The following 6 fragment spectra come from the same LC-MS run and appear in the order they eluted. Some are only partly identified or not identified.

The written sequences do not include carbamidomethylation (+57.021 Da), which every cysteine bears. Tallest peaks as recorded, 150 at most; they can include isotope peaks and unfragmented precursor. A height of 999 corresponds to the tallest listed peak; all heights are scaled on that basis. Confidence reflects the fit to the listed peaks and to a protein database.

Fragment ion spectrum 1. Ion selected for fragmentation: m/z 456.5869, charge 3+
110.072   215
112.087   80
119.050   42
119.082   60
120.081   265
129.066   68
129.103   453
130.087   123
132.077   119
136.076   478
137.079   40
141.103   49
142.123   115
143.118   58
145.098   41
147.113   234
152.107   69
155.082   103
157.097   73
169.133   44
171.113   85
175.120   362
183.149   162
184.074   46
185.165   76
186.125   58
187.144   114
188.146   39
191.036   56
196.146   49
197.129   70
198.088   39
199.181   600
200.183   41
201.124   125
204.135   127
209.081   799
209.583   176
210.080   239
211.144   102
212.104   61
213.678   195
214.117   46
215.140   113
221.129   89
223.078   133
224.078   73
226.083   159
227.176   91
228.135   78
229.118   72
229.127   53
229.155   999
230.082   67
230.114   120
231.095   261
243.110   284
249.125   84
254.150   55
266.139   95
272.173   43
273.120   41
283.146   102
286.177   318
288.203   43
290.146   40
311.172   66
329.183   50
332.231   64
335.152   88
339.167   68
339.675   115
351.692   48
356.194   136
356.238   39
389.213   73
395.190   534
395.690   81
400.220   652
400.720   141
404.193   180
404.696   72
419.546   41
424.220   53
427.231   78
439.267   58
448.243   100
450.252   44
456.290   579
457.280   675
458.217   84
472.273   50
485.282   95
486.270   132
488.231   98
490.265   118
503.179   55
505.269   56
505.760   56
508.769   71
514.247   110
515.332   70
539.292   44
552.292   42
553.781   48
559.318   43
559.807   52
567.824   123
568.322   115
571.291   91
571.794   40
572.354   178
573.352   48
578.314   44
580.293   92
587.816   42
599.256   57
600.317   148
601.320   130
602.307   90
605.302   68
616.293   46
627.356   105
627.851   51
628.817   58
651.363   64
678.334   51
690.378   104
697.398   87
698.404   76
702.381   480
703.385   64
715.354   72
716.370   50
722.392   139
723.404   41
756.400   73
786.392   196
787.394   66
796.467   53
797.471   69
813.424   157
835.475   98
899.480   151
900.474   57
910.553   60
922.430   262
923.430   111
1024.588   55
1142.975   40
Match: unassigned

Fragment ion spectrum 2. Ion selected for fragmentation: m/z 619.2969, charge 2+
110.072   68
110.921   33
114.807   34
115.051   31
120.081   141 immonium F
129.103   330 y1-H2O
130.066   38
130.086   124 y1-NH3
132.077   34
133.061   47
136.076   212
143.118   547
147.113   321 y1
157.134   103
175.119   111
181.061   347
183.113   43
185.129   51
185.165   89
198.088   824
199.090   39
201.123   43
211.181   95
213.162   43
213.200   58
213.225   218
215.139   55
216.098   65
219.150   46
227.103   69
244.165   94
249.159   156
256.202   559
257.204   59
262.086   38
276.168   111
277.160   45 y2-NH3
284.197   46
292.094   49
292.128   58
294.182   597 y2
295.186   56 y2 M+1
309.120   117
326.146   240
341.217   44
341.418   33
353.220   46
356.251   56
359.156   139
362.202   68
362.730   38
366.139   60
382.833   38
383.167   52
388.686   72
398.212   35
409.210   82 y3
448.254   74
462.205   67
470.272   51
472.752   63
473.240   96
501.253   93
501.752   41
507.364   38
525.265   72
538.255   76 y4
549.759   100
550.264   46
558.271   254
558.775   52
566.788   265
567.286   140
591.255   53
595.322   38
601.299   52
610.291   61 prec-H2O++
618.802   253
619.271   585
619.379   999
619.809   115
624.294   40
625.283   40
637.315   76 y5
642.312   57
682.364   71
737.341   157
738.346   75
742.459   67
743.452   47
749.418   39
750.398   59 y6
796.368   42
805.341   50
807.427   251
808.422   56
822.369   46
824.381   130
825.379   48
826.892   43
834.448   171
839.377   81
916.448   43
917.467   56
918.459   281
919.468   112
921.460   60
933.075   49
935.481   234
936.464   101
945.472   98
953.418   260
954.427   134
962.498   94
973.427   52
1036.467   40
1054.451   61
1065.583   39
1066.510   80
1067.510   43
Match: NMQNLVEDFK, probability 85%
Bond coverage: 6 of 9; Species: Danio rerio

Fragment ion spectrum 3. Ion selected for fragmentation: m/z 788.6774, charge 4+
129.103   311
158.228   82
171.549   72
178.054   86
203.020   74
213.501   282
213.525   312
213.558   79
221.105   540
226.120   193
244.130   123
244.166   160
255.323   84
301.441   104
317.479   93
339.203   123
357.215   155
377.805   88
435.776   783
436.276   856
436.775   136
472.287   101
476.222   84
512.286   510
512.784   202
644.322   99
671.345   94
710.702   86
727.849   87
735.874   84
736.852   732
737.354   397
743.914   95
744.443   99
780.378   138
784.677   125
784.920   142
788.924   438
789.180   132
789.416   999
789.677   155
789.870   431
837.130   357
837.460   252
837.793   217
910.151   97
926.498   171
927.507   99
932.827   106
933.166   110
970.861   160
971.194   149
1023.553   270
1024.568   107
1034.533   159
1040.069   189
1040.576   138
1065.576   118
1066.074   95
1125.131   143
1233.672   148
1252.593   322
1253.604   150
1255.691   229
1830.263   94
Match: unassigned

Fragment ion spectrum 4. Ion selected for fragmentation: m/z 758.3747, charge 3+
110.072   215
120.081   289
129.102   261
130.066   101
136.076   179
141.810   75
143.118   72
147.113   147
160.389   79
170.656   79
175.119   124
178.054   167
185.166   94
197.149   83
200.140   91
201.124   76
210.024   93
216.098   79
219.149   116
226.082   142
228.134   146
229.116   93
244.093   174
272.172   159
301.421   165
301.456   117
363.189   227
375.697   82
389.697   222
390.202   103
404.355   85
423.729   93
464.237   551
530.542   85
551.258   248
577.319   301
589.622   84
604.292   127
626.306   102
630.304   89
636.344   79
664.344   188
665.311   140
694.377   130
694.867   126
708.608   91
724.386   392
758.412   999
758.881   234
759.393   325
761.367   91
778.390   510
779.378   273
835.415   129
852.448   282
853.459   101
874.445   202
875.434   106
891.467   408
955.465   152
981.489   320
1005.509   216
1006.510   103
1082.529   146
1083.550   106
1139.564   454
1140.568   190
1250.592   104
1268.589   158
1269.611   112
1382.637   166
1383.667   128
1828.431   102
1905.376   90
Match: none found

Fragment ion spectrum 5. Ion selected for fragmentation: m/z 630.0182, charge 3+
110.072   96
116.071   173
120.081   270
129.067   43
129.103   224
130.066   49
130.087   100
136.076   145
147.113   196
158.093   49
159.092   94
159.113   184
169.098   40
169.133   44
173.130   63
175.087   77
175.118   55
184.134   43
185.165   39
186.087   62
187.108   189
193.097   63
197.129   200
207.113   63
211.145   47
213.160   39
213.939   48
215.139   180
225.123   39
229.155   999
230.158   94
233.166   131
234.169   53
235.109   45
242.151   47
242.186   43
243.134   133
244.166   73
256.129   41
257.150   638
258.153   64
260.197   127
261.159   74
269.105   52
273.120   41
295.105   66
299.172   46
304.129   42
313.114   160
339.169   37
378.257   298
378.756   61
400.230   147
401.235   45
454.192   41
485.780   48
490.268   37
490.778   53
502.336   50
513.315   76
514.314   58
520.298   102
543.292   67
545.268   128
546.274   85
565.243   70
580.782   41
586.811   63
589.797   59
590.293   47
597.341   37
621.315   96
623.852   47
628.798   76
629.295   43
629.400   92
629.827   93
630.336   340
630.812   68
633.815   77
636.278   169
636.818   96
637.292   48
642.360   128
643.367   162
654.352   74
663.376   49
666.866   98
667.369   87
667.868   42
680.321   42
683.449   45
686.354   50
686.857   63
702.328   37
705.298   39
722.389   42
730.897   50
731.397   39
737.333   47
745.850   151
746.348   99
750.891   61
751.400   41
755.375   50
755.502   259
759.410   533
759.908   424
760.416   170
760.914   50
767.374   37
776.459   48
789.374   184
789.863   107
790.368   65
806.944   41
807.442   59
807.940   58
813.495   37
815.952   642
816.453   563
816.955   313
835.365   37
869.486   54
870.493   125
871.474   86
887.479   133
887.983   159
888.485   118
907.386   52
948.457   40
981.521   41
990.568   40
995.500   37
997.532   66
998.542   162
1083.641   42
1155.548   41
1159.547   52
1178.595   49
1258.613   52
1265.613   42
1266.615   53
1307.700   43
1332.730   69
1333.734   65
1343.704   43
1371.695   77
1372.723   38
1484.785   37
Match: unassigned

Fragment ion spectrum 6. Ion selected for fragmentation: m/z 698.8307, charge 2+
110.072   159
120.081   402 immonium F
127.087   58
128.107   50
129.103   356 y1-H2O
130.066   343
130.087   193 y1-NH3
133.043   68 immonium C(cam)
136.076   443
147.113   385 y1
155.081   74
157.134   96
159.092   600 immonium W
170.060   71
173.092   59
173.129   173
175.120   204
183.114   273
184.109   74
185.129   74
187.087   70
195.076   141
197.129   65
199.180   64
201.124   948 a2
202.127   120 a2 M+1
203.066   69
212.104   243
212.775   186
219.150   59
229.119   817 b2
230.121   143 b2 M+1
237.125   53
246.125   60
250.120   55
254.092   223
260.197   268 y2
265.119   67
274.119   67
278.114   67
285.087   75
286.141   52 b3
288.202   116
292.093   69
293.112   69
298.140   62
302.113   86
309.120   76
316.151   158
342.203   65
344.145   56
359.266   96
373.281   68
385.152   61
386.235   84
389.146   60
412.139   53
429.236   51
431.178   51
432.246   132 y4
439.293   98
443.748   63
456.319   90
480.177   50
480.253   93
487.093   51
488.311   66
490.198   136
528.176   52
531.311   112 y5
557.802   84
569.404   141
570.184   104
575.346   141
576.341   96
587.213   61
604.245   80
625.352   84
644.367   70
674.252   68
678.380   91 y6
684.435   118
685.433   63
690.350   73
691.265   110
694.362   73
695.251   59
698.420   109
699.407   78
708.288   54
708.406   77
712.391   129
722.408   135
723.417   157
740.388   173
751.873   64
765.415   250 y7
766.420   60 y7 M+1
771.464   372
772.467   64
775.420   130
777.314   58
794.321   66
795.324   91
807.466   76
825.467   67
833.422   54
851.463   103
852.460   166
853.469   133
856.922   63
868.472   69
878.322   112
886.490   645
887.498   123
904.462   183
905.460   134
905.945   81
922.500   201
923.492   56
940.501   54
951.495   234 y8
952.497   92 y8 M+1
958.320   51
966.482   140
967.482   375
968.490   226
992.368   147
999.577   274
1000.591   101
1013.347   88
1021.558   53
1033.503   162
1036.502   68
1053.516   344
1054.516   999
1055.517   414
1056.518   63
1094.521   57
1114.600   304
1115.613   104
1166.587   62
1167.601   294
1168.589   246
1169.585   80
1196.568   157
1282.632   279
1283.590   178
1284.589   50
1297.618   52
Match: LDGCWSFVGDLK, probability 99%
Bond coverage: 9 of 11; Species: Danio rerio
Probable co-eluting peptide: LDISDEFSEVIK/2 at m/z 697.86, with 342.203 b3, 359.266 y3, 429.236 b4, 488.311 y4, 722.408 y6, 966.482 y8, 1053.516 y9

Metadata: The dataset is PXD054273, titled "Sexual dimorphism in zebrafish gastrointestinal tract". In terms of species, the sample is from Danio rerio. Sample details: material: gastrointestinal tract. The digesting enzyme was trypsin. Setup: Q Exactive HF, HCD.